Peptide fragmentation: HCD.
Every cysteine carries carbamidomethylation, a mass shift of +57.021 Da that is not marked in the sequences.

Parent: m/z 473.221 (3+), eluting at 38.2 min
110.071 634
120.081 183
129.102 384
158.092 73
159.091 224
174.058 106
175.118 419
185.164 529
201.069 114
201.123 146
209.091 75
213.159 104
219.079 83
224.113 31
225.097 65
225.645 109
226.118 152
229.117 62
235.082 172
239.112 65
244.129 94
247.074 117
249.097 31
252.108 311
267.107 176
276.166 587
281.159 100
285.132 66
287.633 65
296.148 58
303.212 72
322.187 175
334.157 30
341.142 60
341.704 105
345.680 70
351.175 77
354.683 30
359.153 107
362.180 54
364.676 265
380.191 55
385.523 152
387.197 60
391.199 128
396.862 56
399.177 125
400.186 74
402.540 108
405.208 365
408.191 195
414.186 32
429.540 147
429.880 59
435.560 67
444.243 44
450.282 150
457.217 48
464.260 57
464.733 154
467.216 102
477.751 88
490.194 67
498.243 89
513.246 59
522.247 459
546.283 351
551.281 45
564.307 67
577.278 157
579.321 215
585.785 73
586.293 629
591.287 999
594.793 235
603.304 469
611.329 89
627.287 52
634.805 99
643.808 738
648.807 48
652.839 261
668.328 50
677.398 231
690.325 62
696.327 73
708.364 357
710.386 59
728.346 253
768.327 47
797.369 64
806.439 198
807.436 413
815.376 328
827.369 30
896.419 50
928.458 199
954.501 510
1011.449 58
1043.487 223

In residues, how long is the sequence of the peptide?
11 amino acid residues.

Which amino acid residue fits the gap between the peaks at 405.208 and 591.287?
The distance between the peaks is 186.079, which fits the residue mass of tryptophan (W), 186.079.

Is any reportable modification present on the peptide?
None.

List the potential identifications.
MDKDLSHWETR
Probability correct: 99%

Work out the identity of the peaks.
y1+ 175.118; y2+ 276.166; y3+ 405.208; y4+ 591.287; y4++ 296.148; y5+ 728.346; y5++ 364.676; y6+ 815.376; y6++ 408.191; y7+ 928.458; y7++ 464.733; y8+ 1043.487; y8++ 522.247; y9++ 586.293; y9+++ 391.199; y10++ 643.808; y10+++ 429.540; b2+ 247.074; b4+ 490.194; b7+ 827.369; b7++ 414.186; y1-NH3+ 158.092; y3-H2O+ 387.197; y4-NH3++ 287.633; y6-H2O+ 797.369; y8-H2O++ 513.246; y10-H2O++ 634.805; a2+ 219.079; precursor-H2O+++ 467.216; internal-LS 201.123; internal-SH 225.097; internal-DL 229.117; internal-DK 244.129; internal-DKD 359.153; internal-KDLS 444.243; Imm-H 110.071; Imm-W 159.091